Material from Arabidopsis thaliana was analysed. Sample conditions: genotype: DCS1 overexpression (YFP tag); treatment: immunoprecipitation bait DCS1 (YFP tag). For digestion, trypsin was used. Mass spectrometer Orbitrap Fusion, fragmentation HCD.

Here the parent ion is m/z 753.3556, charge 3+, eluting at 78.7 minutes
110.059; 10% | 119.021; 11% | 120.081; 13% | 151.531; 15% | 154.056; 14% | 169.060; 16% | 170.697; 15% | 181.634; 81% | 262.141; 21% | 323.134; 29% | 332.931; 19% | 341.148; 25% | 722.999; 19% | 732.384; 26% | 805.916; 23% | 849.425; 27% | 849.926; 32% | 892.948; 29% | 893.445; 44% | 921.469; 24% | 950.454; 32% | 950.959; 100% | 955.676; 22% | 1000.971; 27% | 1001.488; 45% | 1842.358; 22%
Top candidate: EGATDSSFSAIRDPTQFSVDK
Estimated probability: 90%
Mods: none
Elemental formula: C96H148N26O37
Mass error: -2.2 ppm
Share of listed intensity explained: 46%
Backbone bonds with an ion: 8 of 20
Residues the ladder does not order: E1-A3, S9-D13, P14-V19, D20-K21
Ions assigned: immonium F = 120.081 | b2-H2O = 169.060 | y2 = 262.141 | b4-H2O = 341.148 | y13^2+ = 732.384 | y14^2+ = 805.916 | y15^2+ = 849.425 | y15^2+ iso1 = 849.926 | y16^2+ = 892.948 | y16^2+ iso1 = 893.445 | y8 = 921.469 | y17^2+ = 950.454 | y18^2+ = 1000.971